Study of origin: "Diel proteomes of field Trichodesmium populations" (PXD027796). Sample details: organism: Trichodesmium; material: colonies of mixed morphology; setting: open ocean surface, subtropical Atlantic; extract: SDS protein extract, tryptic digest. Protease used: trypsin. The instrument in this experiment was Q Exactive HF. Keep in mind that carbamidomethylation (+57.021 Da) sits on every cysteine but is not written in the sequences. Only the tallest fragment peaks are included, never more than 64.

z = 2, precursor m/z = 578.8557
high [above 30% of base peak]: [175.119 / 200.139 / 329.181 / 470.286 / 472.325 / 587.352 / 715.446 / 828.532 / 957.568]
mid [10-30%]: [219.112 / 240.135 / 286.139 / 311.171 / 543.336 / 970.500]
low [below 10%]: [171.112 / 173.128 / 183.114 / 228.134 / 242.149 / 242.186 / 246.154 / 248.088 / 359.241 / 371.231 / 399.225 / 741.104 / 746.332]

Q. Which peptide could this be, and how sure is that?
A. AKEIKDLLAR
Assignment confidence: 0.99

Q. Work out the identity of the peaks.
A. y1 at 175.119, b2-NH3 at 183.114, b2 at 200.139, internal-IK at 242.186, y2 at 246.154, b3-H2O at 311.171, b3 at 329.181, y3 at 359.241, internal-KEI at 371.231, y8-H2O++ at 470.286, y4 at 472.325, y9++ at 543.336, y5 at 587.352, y6 at 715.446, y7 at 828.532, y8 at 957.568

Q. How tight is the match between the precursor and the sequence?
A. Theoretical m/z 578.8561; mass error -0.6 ppm.

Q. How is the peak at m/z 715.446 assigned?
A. It is y6 at m/z 715.446: the last 6 residues (KDLLAR), charge 1+.

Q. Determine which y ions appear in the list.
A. y1, y2, y3, y4, y5, y6, y7, y8 and y9.

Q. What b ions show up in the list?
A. b2 and b3.